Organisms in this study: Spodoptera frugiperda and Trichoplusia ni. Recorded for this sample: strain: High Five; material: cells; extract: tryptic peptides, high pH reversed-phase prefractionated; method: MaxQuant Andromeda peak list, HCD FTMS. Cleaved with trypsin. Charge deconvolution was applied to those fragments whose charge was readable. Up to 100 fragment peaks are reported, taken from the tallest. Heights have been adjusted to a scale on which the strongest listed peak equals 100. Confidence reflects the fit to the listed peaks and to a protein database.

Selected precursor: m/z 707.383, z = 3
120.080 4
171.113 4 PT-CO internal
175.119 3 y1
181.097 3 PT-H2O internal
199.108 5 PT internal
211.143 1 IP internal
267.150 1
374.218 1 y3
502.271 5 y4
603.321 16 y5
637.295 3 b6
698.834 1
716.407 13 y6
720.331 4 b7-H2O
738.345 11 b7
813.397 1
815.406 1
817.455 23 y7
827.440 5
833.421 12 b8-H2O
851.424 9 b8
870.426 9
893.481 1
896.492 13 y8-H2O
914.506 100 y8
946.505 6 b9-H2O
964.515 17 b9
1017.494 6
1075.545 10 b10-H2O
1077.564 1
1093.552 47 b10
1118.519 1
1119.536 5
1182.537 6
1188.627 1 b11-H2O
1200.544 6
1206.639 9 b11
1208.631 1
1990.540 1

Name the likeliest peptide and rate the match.
EADLAHTLLEIPTLTQQAR (very high)

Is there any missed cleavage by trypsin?
No site was missed.